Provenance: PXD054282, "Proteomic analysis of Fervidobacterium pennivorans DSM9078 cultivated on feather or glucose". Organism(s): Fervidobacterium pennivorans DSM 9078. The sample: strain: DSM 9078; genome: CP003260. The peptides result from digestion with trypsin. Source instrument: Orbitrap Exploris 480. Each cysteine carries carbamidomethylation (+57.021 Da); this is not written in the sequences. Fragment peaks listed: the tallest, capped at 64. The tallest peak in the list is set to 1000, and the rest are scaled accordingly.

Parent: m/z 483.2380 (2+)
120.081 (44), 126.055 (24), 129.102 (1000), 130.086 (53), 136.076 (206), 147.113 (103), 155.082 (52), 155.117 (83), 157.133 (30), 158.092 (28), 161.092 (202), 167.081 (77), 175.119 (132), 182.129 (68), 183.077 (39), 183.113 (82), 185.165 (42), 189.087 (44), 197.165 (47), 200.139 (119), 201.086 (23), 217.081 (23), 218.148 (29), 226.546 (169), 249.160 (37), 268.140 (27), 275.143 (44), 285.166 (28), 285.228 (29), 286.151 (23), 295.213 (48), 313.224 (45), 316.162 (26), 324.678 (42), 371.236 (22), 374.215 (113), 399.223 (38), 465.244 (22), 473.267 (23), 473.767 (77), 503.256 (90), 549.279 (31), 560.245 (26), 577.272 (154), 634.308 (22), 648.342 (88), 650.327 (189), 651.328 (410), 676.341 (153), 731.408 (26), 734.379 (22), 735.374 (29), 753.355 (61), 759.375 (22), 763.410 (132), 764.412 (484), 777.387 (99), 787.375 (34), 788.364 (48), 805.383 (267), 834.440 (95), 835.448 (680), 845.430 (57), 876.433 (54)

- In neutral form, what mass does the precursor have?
  Multiplying (m/z − 1.00728) by 2 gives a neutral mass of 964.461 Da.

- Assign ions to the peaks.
  y2 = 161.09 | b2 = 285.17 | b4 = 577.27 | b5 = 676.34 | b6 = 805.38 | b2-NH3 = 268.14 | b4-NH3 = 560.25 | b6-H2O = 787.38 | b6-NH3 = 788.36 | a4 = 549.28 | a5 = 648.34 | a6 = 777.39 | immonium Y = 136.08

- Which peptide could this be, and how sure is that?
  * QREYVEAA [firm, 98%]